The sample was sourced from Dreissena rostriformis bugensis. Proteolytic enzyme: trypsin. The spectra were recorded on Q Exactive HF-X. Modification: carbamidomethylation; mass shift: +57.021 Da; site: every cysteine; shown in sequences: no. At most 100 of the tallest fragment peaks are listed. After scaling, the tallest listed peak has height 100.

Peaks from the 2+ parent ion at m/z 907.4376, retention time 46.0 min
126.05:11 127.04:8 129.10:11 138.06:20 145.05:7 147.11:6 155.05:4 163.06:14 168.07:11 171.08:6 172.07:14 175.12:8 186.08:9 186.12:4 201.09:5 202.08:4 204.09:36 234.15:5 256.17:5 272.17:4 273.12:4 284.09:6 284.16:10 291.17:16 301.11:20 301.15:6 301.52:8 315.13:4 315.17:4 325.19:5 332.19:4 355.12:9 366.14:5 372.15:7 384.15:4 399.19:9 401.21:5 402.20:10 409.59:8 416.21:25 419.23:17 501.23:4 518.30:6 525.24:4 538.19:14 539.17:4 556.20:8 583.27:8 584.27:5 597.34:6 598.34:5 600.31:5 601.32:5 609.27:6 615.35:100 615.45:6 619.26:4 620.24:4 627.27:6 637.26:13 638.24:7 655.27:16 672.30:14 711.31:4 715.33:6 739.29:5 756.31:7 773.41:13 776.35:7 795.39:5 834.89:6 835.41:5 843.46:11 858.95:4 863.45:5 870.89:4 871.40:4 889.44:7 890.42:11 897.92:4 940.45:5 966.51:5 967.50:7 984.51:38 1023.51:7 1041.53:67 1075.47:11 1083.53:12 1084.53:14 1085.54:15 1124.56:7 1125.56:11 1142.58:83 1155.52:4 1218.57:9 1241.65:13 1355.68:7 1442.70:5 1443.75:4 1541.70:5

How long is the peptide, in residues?
Number of residues: 19.

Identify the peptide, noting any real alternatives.
GNEASNVTGPNGTPVQGSK, probability 99%

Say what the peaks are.
129.10: y1-H2O, 147.11: y1, 155.05: b2-NH3, 172.07: b2, 201.09: internal EA, 202.08: internal SN, 234.15: y2, 273.12: a3, 284.09: b3-NH3, 291.17: y3, 301.11: b3, 301.15: internal SNV, 315.13: internal NEA, 315.17: internal NVT, 325.19: internal PVQ, 355.12: b4-NH3, 372.15: b4, 401.21: y4-H2O, 402.20: y4-NH3, 419.23: y4, 518.30: y5, 556.20: b6-NH3, 597.34: y6-H2O, 615.35: y6, 655.27: b7-NH3, 672.30: b7, 756.31: b8-NH3, 773.41: y8, 966.51: y10-H2O, 984.51: y10, 1023.51: y11-H2O, 1041.53: y11, 1124.56: y12-H2O, 1125.56: y12-NH3, 1142.58: y12, 1241.65: y13, 1355.68: y14

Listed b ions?
b2, b3, b4 and b7.

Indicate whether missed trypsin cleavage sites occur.
No missed sites.

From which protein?
CSD domain-containing protein (DPMN_129478, A0A9D4K0K4, Dreissena polymorpha), residues 83 to 101.